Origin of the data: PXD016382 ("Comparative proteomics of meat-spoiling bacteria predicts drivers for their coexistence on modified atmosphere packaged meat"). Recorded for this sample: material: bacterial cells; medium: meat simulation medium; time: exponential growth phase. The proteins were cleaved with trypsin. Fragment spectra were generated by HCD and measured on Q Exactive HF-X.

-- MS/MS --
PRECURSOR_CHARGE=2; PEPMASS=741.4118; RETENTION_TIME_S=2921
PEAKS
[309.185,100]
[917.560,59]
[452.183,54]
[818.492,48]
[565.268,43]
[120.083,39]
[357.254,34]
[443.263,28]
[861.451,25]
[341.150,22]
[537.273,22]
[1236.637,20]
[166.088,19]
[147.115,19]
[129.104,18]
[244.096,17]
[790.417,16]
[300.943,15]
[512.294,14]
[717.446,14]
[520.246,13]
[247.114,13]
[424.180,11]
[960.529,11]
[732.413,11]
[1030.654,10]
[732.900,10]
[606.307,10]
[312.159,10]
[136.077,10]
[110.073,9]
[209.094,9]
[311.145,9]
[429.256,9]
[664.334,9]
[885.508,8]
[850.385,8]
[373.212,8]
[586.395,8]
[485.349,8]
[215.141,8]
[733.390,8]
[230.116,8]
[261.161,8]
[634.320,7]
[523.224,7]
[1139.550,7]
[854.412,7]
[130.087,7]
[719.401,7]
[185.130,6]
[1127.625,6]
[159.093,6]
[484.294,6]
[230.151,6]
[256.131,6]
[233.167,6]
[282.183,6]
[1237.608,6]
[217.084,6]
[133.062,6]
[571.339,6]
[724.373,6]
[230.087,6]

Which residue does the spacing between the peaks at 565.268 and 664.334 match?
Peak-to-peak difference 99.066; matches valine (V), residue mass 99.068.

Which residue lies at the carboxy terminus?
K = lysine.

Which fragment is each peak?
147.115 = y1 +K; 357.254 = y3 +PL; 485.349 = y4 +K; 586.395 = y5 +T; 717.446 = y6 +M; 818.492 = y7 +T; 917.560 = y8 +V; 1030.654 = y9 +I; 209.094 = b2 +[-17.0265]-QP; 452.183 = b4 +DQ; 565.268 = b5 +I; 664.334 = b6 +V; 129.104 = y1-18; 130.087 = y1-17; 571.339 = y10-17^2; 537.273 = a5; 732.413 = prec-18^2; 732.900 = prec-17^2; 341.150 = internal-PDQ

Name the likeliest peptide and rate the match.
[-17.0265]-QPDQIVTMTKPLK, probability 99%

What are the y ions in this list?
y1, y3, y4, y5, y6, y7, y8 and y9.